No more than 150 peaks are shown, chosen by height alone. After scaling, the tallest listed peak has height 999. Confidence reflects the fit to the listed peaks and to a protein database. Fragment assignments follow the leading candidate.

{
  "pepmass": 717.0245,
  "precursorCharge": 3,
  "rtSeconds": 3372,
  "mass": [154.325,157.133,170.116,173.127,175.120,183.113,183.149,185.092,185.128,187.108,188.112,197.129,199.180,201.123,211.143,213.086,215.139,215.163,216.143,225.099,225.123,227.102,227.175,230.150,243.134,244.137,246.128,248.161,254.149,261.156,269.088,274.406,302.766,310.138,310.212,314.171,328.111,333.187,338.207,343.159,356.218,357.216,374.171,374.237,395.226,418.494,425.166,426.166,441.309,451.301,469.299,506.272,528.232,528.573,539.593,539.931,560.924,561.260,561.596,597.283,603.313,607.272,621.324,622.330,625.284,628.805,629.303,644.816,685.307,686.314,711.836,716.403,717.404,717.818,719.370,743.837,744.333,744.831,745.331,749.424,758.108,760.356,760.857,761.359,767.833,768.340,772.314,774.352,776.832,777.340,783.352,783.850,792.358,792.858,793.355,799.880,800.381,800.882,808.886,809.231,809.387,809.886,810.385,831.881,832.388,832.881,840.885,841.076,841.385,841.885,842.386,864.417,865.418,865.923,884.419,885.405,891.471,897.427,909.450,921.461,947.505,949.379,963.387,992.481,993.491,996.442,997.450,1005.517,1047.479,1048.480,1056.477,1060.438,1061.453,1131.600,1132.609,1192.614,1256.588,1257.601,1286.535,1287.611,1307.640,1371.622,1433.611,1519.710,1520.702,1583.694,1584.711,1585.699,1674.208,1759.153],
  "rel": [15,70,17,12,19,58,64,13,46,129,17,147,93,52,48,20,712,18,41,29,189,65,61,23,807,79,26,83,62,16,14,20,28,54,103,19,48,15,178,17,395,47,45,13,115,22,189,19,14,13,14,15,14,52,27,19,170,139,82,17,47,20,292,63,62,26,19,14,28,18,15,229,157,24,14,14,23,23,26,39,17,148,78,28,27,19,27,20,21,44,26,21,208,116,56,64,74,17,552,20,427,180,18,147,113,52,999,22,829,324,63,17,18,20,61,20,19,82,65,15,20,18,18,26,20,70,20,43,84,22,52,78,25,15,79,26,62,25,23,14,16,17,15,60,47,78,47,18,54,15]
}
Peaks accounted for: int(SL-CO) at 173.127, int(SL-H2O) at 183.113, int(LP-CO) at 183.149, int(PD-CO) at 185.092, int(LI-CO) at 199.180, int(SL) at 201.123, int(LP) at 211.143, int(PD) at 213.086, a2 at 215.139, a2 M+1 at 216.143, b2-H2O at 225.123, int(PE) at 227.102, int(LI) at 227.175, y2-H2O at 230.150, b2 at 243.134, b2 M+1 at 244.137, y2 at 248.161, int(PPD) at 310.138, int(PDD) at 328.111, b3-H2O at 338.207, b3 at 356.218, int(PEF) at 374.171, y3 at 395.226, int(PPDD) at 425.166, int(PPDD) M+1 at 426.166, a4 at 441.309, b4 at 469.299, int(PDDSL) at 528.232, y5-H2O at 603.313, y5 at 621.324, y5 M+1 at 622.330, int(PPDDSL) at 625.284, y10^2 at 628.805, y10^2 M+1 at 629.303, y12-CH4SO^2 at 711.836, y12^2 at 743.837, y12^2 M+1 at 744.333, y12^2 M+2 at 744.831, y12^2 M+3 at 745.331, y6 at 749.424, y13-CH4SO^2 at 760.356, y13-CH4SO^2 M+1 at 760.857, y13-CH4SO^2 M+2 at 761.359, y13-H2O^2 at 783.352, y13-H2O^2 M+1 at 783.850, y13^2 at 792.358, y13^2 M+1 at 792.858, y13^2 M+2 at 793.355, y14-CH4SO^2 at 808.886, y14-CH4SO^2 M+1 at 809.387, y14-CH4SO^2 M+2 at 809.886, y14-CH4SO^2 M+3 at 810.385, y14-H2O^2 at 831.881, y14-H2O^2 M+1 at 832.388, y14^2 at 840.885, y14^2 M+1 at 841.385, y14^2 M+2 at 841.885, y14^2 M+3 at 842.386, y15^2 at 897.427, y7 at 909.450, y8-CH4SO at 992.481, y8-CH4SO M+1 at 993.491, y8 at 1056.477, y11 at 1371.622, y13-CH4SO at 1519.710, y13-CH4SO M+1 at 1520.702, y13 at 1583.694, y13 M+1 at 1584.711
Proposed sequence: ELILPPDDSLM(+15.99)C(+57.02)KPEFTK
Match probability: 0.99
Mods: oxidation on M11 and carbamidomethylation on C12
Precursor error: +1.6 ppm
Share of listed intensity explained: 73%
Protein match: Bent, isoform F (bt, D1YSG0)
Residues: 8619-8636
Taxon: Drosophila melanogaster
Precursor neutral mass: 2148.052 Da
Order not shown by the fragments: E1-L2, S9-L10, P14-E15, T17-K18

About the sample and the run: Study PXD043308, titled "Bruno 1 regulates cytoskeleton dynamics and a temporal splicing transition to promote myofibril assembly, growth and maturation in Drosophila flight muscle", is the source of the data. The sample was prepared from Drosophila melanogaster. Experimental condition: material: flight muscle. The digesting enzyme was trypsin. The instrument was Q Exactive HF, and the fragmentation method was HCD.